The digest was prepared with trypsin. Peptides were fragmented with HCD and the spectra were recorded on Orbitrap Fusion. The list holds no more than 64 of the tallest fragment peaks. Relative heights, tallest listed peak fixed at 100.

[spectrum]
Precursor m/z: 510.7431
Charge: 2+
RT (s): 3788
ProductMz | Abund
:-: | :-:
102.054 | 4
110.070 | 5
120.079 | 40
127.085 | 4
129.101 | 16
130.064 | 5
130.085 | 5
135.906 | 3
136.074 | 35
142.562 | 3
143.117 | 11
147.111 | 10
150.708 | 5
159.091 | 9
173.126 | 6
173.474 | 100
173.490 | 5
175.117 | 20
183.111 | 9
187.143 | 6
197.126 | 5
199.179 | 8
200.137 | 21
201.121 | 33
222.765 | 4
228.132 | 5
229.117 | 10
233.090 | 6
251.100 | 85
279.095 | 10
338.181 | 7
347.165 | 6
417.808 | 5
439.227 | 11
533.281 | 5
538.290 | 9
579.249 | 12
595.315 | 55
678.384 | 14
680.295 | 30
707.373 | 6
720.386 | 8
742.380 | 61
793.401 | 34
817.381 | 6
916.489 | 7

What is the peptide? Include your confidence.
DYFGVTYR
Conf.: 99%
Alternatives: nothing close

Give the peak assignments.
mz,ion
120.079,imm. F
136.074,imm. Y
173.126,internal VT-CO
175.117,y1
183.111,internal VT-H2O
201.121,internal VT
251.100,a2
279.095,b2
338.181,y2
439.227,y3
538.290,y4
595.315,y5
742.380,y6

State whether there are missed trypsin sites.
Missed cleavages: none.